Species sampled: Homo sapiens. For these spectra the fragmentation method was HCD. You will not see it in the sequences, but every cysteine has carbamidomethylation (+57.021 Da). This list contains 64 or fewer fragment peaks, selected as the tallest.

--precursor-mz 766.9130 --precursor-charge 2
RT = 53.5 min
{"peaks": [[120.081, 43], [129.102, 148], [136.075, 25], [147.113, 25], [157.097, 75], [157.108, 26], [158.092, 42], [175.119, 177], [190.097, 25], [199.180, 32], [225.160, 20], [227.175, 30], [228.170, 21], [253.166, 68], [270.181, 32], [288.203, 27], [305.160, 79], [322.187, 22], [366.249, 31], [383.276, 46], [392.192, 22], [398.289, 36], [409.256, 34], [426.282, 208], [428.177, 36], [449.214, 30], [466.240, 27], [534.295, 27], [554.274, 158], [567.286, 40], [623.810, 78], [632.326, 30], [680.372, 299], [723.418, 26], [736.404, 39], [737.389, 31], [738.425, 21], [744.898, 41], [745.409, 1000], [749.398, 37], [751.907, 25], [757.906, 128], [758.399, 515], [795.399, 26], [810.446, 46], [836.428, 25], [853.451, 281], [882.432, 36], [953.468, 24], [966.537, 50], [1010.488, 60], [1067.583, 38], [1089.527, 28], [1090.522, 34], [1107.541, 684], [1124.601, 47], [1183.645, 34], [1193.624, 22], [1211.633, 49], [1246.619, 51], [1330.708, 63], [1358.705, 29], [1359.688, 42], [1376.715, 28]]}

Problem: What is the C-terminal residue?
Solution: That is arginine (R).

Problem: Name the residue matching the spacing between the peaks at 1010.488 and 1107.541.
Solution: The two peaks differ by 97.053; this matches proline (P), residue mass 97.053.

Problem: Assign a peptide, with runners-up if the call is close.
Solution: (carb)-LLRPGASDLTGSFR
Probability: 99%

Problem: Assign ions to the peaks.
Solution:
y11+ 1107.541
prec-NH3++ 758.399
y6+ 680.372
b8+ 853.451
b3+ 426.282
y1+ 175.119
y11++ 554.274
a1+ 129.102
prec-H2O++ 757.906
y2-NH3+ 305.160
y12-NH3++ 623.810
b1+ 157.097
a13+ 1330.708
y10+ 1010.488
y12-NH3+ 1246.619
b9+ 966.537
b12+ 1211.633
b11+ 1124.601
imm(F) 120.081
y13-NH3+ 1359.688
y1-NH3+ 158.092
y5+ 567.286
b10+ 1067.583
a3+ 398.289
internal PGASD 428.177
y8+ 882.432
b3-NH3+ 409.256
a12+ 1183.645
y11-NH3+ 1090.522
b2+ 270.181
y4-NH3+ 449.214
y12++ 632.326
b13+ 1358.705
y11-H2O+ 1089.527
y13+ 1376.715
b10++ 534.295
y4+ 466.240
y1-H2O+ 157.108
y7+ 795.399
b8-NH3+ 836.428
y9+ 953.468
b12-H2O+ 1193.624
y3-NH3+ 392.192
y2+ 322.187
b7+ 738.425

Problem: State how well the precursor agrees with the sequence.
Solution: Since the calculated m/z is 766.9126, the error works out to +0.5 ppm.

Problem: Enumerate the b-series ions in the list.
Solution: b1, b2, b3, b7, b8, b9, b10, b11, b12 and b13.